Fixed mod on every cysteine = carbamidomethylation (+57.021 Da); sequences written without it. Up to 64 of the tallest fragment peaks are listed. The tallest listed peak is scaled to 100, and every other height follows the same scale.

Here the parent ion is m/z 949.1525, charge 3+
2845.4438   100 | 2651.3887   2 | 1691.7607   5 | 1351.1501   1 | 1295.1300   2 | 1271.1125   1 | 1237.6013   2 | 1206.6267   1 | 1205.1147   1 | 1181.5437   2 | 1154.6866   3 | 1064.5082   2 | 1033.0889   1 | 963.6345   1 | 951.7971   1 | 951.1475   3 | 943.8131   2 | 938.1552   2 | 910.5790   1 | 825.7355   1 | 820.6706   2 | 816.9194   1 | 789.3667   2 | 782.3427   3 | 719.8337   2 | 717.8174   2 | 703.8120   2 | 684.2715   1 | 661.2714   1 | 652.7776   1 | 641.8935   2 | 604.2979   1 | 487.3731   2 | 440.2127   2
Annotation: prec = 2845.44, b(14) = 1691.76, y(10) = 1154.69, b(13)++ = 782.34, y(22) = 2651.39, b(12)++ = 717.82, y(11)++ = 641.89, b(11)++ = 661.27, y(20)++ = 1205.11
First choice: GHIEDCGHWTQIEKPTEVNQILIK, probability 0.90
Molecular formula: C125H197N35O39S
Bonds covered: 6 of 23
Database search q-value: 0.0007

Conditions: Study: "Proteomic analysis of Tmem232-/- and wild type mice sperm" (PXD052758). Derived from Mus musculus. Experimental condition: material: sperm from caudal epididymis; time: 8 weeks old; multiplexed genotypes: Tmem232 knockout and wild type. Digestion: trypsin. Measured on timsTOF Pro. The peak lists were processed by MaxQuant, which moves fragments of known charge to their 1+ m/z.